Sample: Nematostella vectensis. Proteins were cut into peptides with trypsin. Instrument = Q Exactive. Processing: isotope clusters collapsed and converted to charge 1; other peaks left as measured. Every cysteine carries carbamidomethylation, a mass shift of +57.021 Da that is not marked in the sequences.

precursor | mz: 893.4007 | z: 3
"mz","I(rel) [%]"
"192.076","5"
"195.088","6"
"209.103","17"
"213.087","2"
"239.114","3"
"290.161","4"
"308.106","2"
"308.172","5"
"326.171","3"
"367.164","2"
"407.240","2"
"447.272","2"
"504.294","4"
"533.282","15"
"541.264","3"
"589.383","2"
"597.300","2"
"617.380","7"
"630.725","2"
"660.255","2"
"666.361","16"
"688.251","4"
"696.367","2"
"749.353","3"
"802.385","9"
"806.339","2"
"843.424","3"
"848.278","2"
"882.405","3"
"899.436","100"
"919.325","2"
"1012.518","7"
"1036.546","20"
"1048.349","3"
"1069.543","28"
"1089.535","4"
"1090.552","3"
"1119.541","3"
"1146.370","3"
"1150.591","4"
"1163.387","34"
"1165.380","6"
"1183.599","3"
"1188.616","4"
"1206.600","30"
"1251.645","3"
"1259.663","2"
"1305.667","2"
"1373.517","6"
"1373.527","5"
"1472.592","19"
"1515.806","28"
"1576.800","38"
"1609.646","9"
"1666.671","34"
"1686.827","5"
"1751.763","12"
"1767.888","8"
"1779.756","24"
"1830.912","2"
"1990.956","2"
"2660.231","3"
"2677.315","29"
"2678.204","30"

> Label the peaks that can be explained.
533.28 = y4, 802.39 = y7, 899.44 = y8, 1012.52 = y9, 1069.54 = y10, 1206.60 = y11, 1305.67 = y12, 1515.81 = y14, 1830.91 = y17, 1990.96 = y18, 308.11 = b2, 688.25 = b5, 848.28 = b6, 919.33 = b7, 1163.39 = b9, 630.73 = b10++, 1373.53 = b11, 1472.59 = b12, 1609.65 = b13, 1666.67 = b14, 1779.76 = b15, 882.41 = y8-NH3, 1146.37 = b9-NH3, 660.26 = a5, 1751.76 = a15, 195.09 = int HG, 213.09 = int DP, 308.17 = int HGL, 326.17 = int DPL, 407.24 = int LVHG, 447.27 = int PLVH, 504.29 = int PLVHG, 617.38 = int PLVHGL

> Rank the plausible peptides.
FCENHCAEDPLVHGLPPGDNPFR
Certainty: 0.99
Next best: nothing close